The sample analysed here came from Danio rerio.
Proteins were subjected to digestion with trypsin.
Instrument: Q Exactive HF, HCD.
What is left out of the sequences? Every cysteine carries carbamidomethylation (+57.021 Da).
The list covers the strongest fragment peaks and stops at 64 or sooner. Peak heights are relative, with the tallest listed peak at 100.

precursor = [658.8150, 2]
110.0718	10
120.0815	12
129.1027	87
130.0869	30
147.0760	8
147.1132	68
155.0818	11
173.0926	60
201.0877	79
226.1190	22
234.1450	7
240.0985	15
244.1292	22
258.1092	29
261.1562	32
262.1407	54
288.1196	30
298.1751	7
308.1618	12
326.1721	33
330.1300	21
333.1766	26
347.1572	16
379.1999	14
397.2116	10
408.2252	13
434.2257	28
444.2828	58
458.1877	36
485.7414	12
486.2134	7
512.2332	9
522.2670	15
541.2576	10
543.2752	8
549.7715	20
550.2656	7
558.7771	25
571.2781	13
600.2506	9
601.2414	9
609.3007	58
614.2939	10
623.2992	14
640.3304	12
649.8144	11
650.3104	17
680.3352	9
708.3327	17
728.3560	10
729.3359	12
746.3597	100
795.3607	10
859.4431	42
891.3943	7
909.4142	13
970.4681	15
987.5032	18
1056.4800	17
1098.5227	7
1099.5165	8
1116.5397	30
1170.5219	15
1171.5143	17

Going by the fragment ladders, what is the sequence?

With a charge of 2+, the precursor at m/z 658.8150 amounts to 1315.615 Da as a neutral molecule.

The y ions, taken from the C-terminus, build up from water plus a proton (19.018):
y1 147.1132: +128.0954 = K
y2 261.1562: +114.0430 = N
y3 408.2252: +147.0690 = F
y4 522.2670: +114.0418 = N
y5 609.3007: +87.0337 = S
y6 746.3597: +137.0590 = H
y7 859.4431: +113.0834 = L/I
y8 987.5032: +128.0601 = Q
y9 1116.5397: +129.0365 = E
MH+ exceeds the last y ion by 200.08, corresponding to a gap consistent with A + E

b ions: N-terminus first, starting mass one proton (1.007):
b2 201.0877: +200.0804 = a gap consistent with A + E
b3 330.1300: +129.0423 = E
b4 458.1877: +128.0577 = Q
b5 571.2781: +113.0904 = L/I
b6 708.3327: +137.0546 = H
b7 795.3607: +87.0280 = S
b8 909.4142: +114.0535 = N
b9 1056.4800: +147.0658 = F
b10 1170.5219: +114.0419 = N
Delta mass, final b ion to full peptide (MH+ minus water): 128.09 = K

Sequence with mass gaps: <200.0804>EQLHSNFNK. Leu and Ile weigh the same, so both are written L.

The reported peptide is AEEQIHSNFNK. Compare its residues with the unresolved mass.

AE weighs 200.080, for the gap of 200.0804.
Total: 1315.616 Da calculated, 1315.615 Da from the precursor.

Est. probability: 99%
Fragment ions:
H immonium 110.0718
F immonium 120.0815
y1-H2O 129.1027
y1-NH3 130.0869
y1 147.1132
a2 173.0926
b2 201.0877
int EQ-H2O 240.0985
y2-NH3 244.1292
int EQ 258.1092
y2 261.1562
b3 330.1300
y3 408.2252
b4 458.1877
y8-NH3++ 485.7414
int HSNF 486.2134
y4 522.2670
a5 543.2752
y9-H2O++ 549.7715
y9-NH3++ 550.2656
y9++ 558.7771
b5 571.2781
y5 609.3007
y10-H2O++ 614.2939
y10++ 623.2992
precursor-H2O++ 649.8144
precursor-H2O++ isotope 650.3104
a6 680.3352
b6 708.3327
y6-H2O 728.3560
y6-NH3 729.3359
y6 746.3597
b7 795.3607
y7 859.4431
b8-H2O 891.3943
b8 909.4142
y8-NH3 970.4681
y8 987.5032
b9 1056.4800
y9-NH3 1099.5165
y9 1116.5397
b10 1170.5219